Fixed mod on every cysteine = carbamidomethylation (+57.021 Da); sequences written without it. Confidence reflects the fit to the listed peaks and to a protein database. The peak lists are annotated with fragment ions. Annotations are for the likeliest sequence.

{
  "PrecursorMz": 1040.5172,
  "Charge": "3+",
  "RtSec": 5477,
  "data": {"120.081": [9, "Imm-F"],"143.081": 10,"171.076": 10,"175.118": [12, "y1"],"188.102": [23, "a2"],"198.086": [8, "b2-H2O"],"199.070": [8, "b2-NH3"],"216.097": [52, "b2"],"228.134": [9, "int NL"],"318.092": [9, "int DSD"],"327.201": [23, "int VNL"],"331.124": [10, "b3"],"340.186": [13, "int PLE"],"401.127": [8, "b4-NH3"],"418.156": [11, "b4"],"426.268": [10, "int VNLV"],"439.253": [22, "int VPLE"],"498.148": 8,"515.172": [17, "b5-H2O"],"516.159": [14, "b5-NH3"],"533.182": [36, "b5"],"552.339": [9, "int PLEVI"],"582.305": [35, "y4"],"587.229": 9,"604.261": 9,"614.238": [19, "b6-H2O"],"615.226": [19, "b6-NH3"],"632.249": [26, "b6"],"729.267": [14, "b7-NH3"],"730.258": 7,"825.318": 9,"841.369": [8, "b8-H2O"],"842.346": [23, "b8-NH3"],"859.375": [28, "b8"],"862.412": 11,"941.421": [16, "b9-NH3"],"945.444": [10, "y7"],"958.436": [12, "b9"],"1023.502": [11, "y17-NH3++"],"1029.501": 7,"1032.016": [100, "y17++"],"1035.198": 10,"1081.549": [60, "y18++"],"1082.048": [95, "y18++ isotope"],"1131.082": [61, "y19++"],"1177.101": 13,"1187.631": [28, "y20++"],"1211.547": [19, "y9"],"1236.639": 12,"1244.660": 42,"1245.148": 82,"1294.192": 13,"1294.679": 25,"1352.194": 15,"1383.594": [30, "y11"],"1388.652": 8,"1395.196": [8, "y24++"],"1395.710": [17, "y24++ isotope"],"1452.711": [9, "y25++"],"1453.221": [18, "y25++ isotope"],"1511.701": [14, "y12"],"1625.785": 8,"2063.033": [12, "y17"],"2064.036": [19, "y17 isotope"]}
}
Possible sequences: {"NTDSDVNLVVPLEVIKGDHEFTDYMIR": "confident, 99%"}
Modifications: none | Molecular formula: C137H215N35O46S | Bond coverage: 15 of 26 | Protein match: Cap-specific mRNA (nucleoside-2'-O-)-methyltransferase 1 (CMTR1, Q8N1G2) | Residues: 472-498 | Neutral mass: 3118.530 Da | Order not shown by the fragments: N1-T2, P11-I15, G17-D18, H19-E20, F21-D23, Y24-I26

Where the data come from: Biological source: Homo sapiens. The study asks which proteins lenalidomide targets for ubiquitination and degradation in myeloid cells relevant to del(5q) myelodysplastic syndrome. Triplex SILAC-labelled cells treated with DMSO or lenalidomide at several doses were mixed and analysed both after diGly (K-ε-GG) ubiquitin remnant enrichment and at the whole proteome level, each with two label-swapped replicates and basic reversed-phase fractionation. Sample conditions: extract: whole proteome; method: triplex SILAC (light/medium/heavy), basic reversed-phase fractionation, Q Exactive; silac mix: light lenalidomide 1 uM, medium lenalidomide 10 uM, heavy DMSO; fraction: 12. Protease: trypsin. Method used for fragmentation: HCD.